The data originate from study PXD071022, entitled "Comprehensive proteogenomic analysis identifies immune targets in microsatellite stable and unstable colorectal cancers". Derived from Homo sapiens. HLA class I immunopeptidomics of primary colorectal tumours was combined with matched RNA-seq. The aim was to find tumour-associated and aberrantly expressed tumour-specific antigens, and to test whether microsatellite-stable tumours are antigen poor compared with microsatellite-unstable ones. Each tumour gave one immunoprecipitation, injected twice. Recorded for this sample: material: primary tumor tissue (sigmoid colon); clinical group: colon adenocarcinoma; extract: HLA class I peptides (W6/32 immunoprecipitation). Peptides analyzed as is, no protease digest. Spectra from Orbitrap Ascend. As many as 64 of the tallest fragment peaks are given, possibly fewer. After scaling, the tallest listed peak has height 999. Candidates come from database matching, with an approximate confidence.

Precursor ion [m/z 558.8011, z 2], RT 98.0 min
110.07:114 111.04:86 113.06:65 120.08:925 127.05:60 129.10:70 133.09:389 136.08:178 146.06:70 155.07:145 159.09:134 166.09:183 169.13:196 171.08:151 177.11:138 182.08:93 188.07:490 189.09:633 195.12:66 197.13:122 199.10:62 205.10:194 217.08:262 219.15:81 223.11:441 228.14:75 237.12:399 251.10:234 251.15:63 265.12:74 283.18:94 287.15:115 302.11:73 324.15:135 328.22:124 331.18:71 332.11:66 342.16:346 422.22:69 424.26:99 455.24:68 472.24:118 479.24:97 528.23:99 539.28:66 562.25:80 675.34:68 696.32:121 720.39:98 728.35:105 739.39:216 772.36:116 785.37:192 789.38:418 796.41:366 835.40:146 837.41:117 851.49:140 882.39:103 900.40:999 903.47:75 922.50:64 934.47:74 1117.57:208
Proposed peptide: SYDPVLNPVL (90%)
Formula: C52H81N11O16
Matched intensity: 15%
Backbone bonds with an ion: 4 of 9
Source protein: Cytoplasmic dynein 1 heavy chain 1 (DYNC1H1, Q14204)
Taxon: Homo sapiens
Peaks accounted for:
136.08  imm(Y)
223.11  a2
251.10  b2
328.22  y3
424.26  y4-18
562.25  b5
675.34  b6
772.36  b7-17
789.38  b7
Likely also present: SEDGSLWHW, 2+, precursor 558.74. Ions: y1 205.10, b2 217.08, b3 332.11, y2 342.16, y3 528.23, y5 728.35, y6 785.37, y7 900.40